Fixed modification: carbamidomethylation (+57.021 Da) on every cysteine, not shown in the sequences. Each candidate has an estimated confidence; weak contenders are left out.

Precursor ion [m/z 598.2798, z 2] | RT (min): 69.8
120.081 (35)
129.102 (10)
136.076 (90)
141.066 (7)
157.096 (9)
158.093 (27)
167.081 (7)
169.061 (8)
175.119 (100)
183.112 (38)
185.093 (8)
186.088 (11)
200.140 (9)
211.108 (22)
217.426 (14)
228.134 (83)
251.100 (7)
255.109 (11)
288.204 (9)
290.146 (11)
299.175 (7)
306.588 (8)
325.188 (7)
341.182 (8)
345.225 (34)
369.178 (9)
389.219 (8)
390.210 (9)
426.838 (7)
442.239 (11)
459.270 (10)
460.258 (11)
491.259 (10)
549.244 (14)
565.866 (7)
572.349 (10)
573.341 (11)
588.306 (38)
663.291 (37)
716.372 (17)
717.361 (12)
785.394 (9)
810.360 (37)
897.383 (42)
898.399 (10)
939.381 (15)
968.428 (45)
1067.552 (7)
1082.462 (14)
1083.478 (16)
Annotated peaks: 175.119 y1; 228.134 b2; 968.428 y8; 897.383 y7; 810.360 y6; 663.291 y5; 120.081 Imm-F; 158.093 y1-NH3; 211.108 b2-NH3; 1082.462 y9; 549.244 y4; 186.088 internal-NA; 290.146 y2; 369.178 b4-NH3; 200.140 a2; 389.219 y3; 299.175 b3
Rank 1: LNASFNCVDR
Certainty: 0.99
Next best: none found
PTMs: only the fixed ones | Chemical formula: C49H78N16O17S | Calculated monoisotopic mass: 1194.5452 Da | Explained intensity: 51% | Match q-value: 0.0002 | Taxon: Aspergillus fumigatus | Neutral mass: 1194.545 Da | Order not shown by the fragments: none

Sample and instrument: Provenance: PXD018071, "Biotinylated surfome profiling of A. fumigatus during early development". This one is from Aspergillus fumigatus CEA10. Sample conditions: strain: CEA10; extract: SDS buffer extract. Proteins were subjected to digestion with trypsin. Instrument | Q Exactive HF.